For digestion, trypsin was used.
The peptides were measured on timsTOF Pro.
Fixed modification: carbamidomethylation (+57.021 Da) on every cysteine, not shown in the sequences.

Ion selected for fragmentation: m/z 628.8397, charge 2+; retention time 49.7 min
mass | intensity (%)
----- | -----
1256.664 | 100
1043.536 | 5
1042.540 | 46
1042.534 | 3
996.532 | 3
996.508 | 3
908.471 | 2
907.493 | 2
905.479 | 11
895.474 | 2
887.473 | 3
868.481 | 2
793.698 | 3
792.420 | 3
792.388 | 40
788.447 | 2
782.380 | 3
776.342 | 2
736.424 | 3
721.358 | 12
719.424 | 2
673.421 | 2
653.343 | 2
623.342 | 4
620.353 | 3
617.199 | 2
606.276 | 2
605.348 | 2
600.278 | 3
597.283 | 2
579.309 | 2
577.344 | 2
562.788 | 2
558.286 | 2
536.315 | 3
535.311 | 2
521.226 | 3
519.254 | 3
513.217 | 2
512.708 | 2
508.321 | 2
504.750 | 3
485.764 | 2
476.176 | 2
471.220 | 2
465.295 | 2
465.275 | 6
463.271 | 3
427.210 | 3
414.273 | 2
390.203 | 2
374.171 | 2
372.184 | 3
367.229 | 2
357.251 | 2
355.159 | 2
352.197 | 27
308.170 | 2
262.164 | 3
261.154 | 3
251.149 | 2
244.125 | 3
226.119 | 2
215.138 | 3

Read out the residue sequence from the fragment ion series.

A precursor at m/z 628.8397 with charge 2+ means a neutral mass of 1255.665 Da.

Reading from the C-terminal end, the y series starts at water plus a proton (19.018):
y2 261.154: +242.136 = possibly E + L/I, or K + N
y3 390.203: +129.049 = E
y4 521.226: +131.023 = M
y6 721.358: +200.132 = possibly L/I + S, or T + V
y7 792.388: +71.030 = A
y8 905.479: +113.091 = L/I
y9 1042.534: +137.055 = H
Subtracting the last y ion from MH+: 214.14 = possibly L/I + T

We read the b series from the N-terminus, starting from a proton (1.007):
b2 215.138: +214.131 = possibly L/I + T
b3 352.197: +137.059 = H
b4 465.275: +113.078 = L/I
b5 536.315: +71.040 = A
b6 623.342: +87.027 = S
b7 736.424: +113.082 = L/I
b9 996.508: +260.084 = possibly E + M
Delta mass, final b ion to full peptide (MH+ minus water): 242.15 = possibly K + N

Combined: {214.131}HLASLME{242.136}. These steps give only the mass of each gap. I and L are not distinguished.

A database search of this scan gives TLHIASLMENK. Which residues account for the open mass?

214.131 Da is TL, whose residues add up to 214.132.
242.136 Da is NK, whose residues add up to 242.138.
Its calculated mass is 1255.659 Da, and the precursor gives 1255.665.

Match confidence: 0.99
Labelled peaks: b2 at 215.138, y2-NH3 at 244.125, y2 at 261.154, b3 at 352.197, y3-H2O at 372.184, internal LME at 374.171, y3 at 390.203, b4 at 465.275, a5 at 508.321, y4 at 521.226, b5 at 536.315, b6-H2O at 605.348, b6 at 623.342, y6 at 721.358, b7 at 736.424, y7 at 792.388, y8-H2O at 887.473, y8 at 905.479, b9 at 996.508, y9 at 1042.534, prec at 1256.664